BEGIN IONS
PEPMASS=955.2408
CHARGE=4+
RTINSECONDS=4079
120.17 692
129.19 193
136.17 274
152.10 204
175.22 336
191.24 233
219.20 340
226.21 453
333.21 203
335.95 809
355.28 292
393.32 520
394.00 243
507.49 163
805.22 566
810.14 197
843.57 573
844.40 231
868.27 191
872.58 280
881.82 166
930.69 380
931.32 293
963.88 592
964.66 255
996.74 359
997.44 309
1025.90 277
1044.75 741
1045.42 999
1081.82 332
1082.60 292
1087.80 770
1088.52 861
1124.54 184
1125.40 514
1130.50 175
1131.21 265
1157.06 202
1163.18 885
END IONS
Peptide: FANPQEGSVVFDDQIRGPIEFSNQELDDLIIRR
Confidence in the match: 0.90
Calculated mass: 3816.9071 Da
Intensity explained: 54%
Cleavages seen: 15 of 32
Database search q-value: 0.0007
Protein: Glutamate--tRNA ligase (gltX, Q8XBN2)
Residues: 142-174
Species: Escherichia coli
Precursor neutral mass: 3816.934 Da
Order not shown by the fragments: F1-A2, S8-V9, V10-F11, Q14-E20, F21-E25, L26-D27, L29-R32
Peak identities:
* 120.17 = immonium F
* 175.22 = y1
* 191.24 = a2
* 219.20 = b2
* 333.21 = b3
* 335.95 = y5++
* 393.32 = y6++
* 507.49 = y8++
* 805.22 = y20+++
* 810.14 = y13++
* 843.57 = y21+++
* 881.82 = y22+++
* 930.69 = b9 or y23+++
* 931.32 = b17++ or y15++
* 963.88 = y24+++
* 996.74 = y25+++ or y8-NH3
* 1025.90 = y26+++
* 1044.75 = y27+++
* 1087.80 = y28+++
* 1124.54 = y29-H2O+++ or y9-H2O
* 1130.50 = y29+++

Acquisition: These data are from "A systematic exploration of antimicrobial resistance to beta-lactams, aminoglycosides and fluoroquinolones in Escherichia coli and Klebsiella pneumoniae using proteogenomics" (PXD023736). Source species: Escherichia coli. Conditions of this sample: material: cell pellet; medium: Mueller-Hinton II broth; time: overnight culture. Digestion protease: trypsin. Which instrument and fragmentation? Orbitrap Fusion Lumos and HCD. Fragment m/z values are accurate only to about 0.5.